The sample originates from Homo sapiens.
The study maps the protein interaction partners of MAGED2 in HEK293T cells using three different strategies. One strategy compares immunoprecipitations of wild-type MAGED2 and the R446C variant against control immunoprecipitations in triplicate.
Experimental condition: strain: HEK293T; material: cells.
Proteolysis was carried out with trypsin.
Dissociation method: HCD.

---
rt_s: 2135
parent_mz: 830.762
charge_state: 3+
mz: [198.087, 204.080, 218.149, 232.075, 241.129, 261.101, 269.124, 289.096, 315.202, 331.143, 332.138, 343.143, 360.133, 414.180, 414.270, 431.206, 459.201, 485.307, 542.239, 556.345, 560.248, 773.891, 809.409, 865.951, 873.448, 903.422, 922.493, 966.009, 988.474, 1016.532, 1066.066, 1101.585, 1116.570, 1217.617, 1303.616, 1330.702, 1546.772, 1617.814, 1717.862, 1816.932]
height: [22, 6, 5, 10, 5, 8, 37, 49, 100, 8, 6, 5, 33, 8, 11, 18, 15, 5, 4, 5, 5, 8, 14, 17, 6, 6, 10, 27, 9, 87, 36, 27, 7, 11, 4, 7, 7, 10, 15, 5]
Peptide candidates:
#1 AGC[+57.0215]AVTSLLASELTKDDAMAAVPAK: 99%
Elemental formula: C105H180N28O37S2; Explained intensity: 84%; Backbone bonds with an ion: 18 of 24; Observed mass: 2489.264 Da; Order taken from the database: A1-C3, S11-E12, D17-M19, A24-K25
Matched peaks: {"204.080": "C[+57.0215]A-CO internal", "218.149": "y2", "232.075": "C[+57.0215]A internal", "261.101": "a3", "289.096": "b3", "315.202": "y3", "331.143": "C[+57.0215]AV internal", "332.138": "a4", "360.133": "b4", "414.270": "y4", "431.206": "a5", "459.201": "b5", "485.307": "y5", "542.239": "b6-H2O", "556.345": "y6", "560.248": "b6", "773.891": "y15^2", "809.409": "b16^2", "865.951": "y17^2", "873.448": "b9", "922.493": "y18^2", "966.009": "y19^2", "988.474": "y10", "1016.532": "y20^2", "1066.066": "y21^2", "1101.585": "y22^2", "1116.570": "y11", "1217.617": "y12", "1330.702": "y13", "1546.772": "y15", "1617.814": "b16"}